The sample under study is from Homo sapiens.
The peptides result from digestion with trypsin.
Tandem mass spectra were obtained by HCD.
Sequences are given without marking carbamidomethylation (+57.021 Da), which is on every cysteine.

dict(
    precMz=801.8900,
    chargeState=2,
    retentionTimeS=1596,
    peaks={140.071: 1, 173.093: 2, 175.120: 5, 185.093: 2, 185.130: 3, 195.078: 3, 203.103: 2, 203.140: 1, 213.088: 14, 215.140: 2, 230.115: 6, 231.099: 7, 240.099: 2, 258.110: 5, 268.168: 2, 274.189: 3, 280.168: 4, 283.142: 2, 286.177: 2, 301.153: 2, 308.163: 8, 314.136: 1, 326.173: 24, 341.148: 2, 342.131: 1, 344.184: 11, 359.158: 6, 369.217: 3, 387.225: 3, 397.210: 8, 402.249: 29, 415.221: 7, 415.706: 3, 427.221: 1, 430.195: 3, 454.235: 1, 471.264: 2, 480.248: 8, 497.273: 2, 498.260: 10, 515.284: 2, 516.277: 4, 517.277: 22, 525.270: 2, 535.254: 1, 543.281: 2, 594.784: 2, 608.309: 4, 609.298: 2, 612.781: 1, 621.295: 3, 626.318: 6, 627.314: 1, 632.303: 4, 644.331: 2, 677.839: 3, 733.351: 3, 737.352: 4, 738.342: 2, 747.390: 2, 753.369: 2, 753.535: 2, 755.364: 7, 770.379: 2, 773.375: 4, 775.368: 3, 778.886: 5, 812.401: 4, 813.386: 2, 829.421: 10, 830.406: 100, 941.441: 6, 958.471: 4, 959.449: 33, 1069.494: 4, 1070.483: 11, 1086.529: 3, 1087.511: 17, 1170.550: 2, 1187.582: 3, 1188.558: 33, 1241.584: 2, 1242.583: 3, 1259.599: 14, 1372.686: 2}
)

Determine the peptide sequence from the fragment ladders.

Since the precursor at m/z 801.8900 has charge 2+, its neutral mass is 1601.765 Da.

Series: y; read from: C-terminus; start: water plus a proton (19.018):
y1 175.120: +156.102 = R
y2 274.189: +99.069 = V
y3 402.249: +128.060 = Q
y4 517.277: +115.028 = tentatively D
y5 632.303: +115.026 = D
y6 733.351: +101.048 = T
y7 830.406: +97.055 = P
y8 959.449: +129.043 = E
y9 1087.511: +128.062 = Q
y10 1188.558: +101.047 = T
y11 1259.599: +71.041 = A
y12 1372.686: +113.087 = L/I
Remainder from the last y ion to MH+: 230.09 = a gap that may be E + T (this step gives no order)

b series from the N-terminal end, starting value H+ (1.007):
b2 231.099: +230.092 = a gap that may be E + T, or M + V (this step gives no order)
b3 344.184: +113.085 = L/I
b4 415.221: +71.037 = A
b6 644.331: +229.110 = a gap that may be Q + T (this step gives no order)
b7 773.375: +129.044 = E

Sequence with mass gaps: <230.092>LATQEPTD<115.028>QVR. Any L could be I.

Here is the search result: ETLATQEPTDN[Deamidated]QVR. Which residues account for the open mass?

ET weighs 230.090, for the gap of 230.092.
N[Deamidated] weighs 115.027, for the gap of 115.028.
Total: 1601.753 Da calculated, 1601.765 Da from the precursor.

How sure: 95%
Annotation:
- y7, 830.41
- y10, 1188.56
- y8, 959.45
- y3, 402.25
- b3-H2O, 326.17
- y4, 517.28
- y9, 1087.51
- b2-H2O, 213.09
- y11, 1259.60
- b3, 344.18
- y9-NH3, 1070.48
- b5-H2O, 498.26
- b4-H2O, 397.21
- b2, 231.10
- b4, 415.22
- b7-H2O, 755.36
- b6-H2O, 626.32
- y8-H2O, 941.44
- int. TQ, 230.12
- int. TQE, 359.16
- y1, 175.12
- int. QE, 258.11
- y7-H2O, 812.40
- y5, 632.30
- y9-H2O, 1069.49
- b7, 773.38
- y7^2, 415.71
- y2, 274.19
- int. ATQE, 430.20
- y12-H2O^2, 677.84
- a4, 387.23
- y6, 733.35
- y11-H2O^2, 621.30
- int. LA, 185.13
- y11-H2O+i, 1242.58
- int. TLA-H2O, 268.17
- y7-NH3, 813.39
- int. TLA, 286.18
- y10-H2O, 1170.55
- int. ATQ, 301.15
- y11-H2O, 1241.58
- a2, 203.10
- int. AT, 173.09
- int. ATQ-H2O, 283.14
- y10^2, 594.78
- int. TL, 215.14
- y12, 1372.69
- int. QE-H2O, 240.10
- b6, 644.33
- int. TQE-H2O, 341.15
- y9-H2O^2, 535.25
- int. PTD, 314.14